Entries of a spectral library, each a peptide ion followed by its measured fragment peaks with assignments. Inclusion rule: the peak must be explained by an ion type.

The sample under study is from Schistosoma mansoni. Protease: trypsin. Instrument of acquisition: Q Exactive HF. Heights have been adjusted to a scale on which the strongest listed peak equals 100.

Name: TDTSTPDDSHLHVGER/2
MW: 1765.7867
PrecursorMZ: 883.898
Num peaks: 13
175.119 6 y(1)
217.082 11 b(2)
318.129 6 b(3)
361.183 17 y(3)
387.150 5 b(4)-H2O
460.252 12 y(4)
597.309 22 y(5)
710.397 5 y(6)
847.449 6 y(7)
934.481 27 y(8)
1049.510 7 y(9)
1243.587 7 y(11)-H2O
1261.587 100 y(11)
Confidence: 99%

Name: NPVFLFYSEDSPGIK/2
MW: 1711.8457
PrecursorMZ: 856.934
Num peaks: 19
120.081 49 immonium F
129.102 19 y(1)-H2O
136.075 32 immonium Y
147.112 15 y(1)
195.076 10 b(2)-NH3
197.128 15 internal-PV
212.103 33 b(2)
293.160 14 b(3)-H2O
294.143 41 b(3)-NH3
311.170 63 b(3)
414.270 75 y(4)
458.238 19 b(4)
501.303 35 y(5)
604.344 16 internal-PVFLF
832.405 42 y(8)
995.458 71 y(9)
1142.537 100 y(10)
1255.620 48 y(11)
1402.684 74 y(12)
Confidence: 90%

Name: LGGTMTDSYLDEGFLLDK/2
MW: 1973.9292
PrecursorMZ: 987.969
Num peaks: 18
147.112 23 y(1)
216.097 20 internal-GGT
228.133 30 b(3)
233.096 15 internal-TM
262.139 40 y(2)
302.095 14 internal-DEG
311.171 36 b(4)-H2O
329.182 15 b(4)
449.164 16 internal-DEGF
488.308 43 y(4)
692.396 69 y(6)
821.438 77 y(7)
936.467 38 y(8)
1049.540 43 y(9)
1212.604 27 y(10)
1299.641 95 y(11)
1414.672 100 y(12)
1515.708 89 y(13)
Confidence: 99%

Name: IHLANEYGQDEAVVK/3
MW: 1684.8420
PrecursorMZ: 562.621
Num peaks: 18
129.102 15 y(1)-H2O
130.086 15 y(1)-NH3
136.075 100 immonium Y
147.113 15 y(1)
173.128 5 y(3)++
245.077 4 internal-DE
246.181 8 y(2)
251.150 22 b(2)
316.114 12 internal-DEA
364.234 16 b(3)
415.182 6 internal-DEAV
416.287 4 y(4)
435.272 4 b(4)
549.315 9 b(5)
660.355 11 y(6)
678.356 37 b(6)
845.436 35 y(8)
1008.503 4 y(9)
Confidence: 99%

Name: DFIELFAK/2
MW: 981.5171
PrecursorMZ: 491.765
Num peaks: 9
120.081 36 immonium F
129.102 100 y(1)-H2O
130.086 90 y(1)-NH3
147.113 95 y(1)
201.123 40 y(2)-NH3
235.108 97 a(2)
365.219 24 y(3)
607.346 45 y(5)
720.424 58 y(6)
Confidence: 98%